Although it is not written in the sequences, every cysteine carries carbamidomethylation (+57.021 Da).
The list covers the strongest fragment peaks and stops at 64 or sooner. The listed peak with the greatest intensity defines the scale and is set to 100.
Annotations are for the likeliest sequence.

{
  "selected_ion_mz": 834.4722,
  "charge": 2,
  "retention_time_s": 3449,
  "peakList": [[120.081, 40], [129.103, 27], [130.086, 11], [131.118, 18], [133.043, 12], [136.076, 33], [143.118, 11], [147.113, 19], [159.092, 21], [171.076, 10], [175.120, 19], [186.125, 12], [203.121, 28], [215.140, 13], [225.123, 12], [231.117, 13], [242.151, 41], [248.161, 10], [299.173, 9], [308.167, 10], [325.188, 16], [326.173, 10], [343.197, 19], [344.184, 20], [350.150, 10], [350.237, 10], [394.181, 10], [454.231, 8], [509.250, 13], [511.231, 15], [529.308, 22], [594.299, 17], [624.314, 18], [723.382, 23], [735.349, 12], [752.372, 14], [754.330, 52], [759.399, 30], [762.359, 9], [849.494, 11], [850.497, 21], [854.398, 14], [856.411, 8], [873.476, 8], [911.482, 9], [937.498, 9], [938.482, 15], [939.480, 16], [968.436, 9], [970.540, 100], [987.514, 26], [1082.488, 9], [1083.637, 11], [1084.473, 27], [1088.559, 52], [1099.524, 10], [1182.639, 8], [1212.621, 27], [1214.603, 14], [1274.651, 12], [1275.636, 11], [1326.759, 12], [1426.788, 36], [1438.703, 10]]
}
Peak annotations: y1 +K = 147.113, y2 +T = 248.161, y7 = 873.476, y8 +P = 970.540, y9 +I = 1083.637, y12 +TLE = 1426.788, b2 +LQ = 242.151, b3 +T = 343.197, y1-H2O = 129.103, y1-NH3 = 130.086, b2-NH3 = 225.123, b3-H2O = 325.188, b3-NH3 = 326.173, int TLE = 344.184, int PFHE = 511.231, int PFHEI = 624.314, int PFHEIV = 723.382, imm F = 120.081
Peptide call: LQTLEIPFHEIVTK, 99%
Chemical formula: C78H126N18O22; Calculated monoisotopic mass: 1666.9294 Da; Bonds covered: 7 of 13; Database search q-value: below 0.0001; Source protein: Podocin (NPHS2, Q9NP85); Stretches of unproven order: L1-Q2, L4-E5, F8-V12
Apparently also in the isolation window: MVYWTDITEPSIGR [z=2] - y1 = 175.120, b2 = 231.117, b3 = 394.181, y5 = 529.308, y7 = 759.399, y9 = 987.514, y10 = 1088.559

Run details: Organism of origin: Homo sapiens. Proteolytic enzyme: trypsin.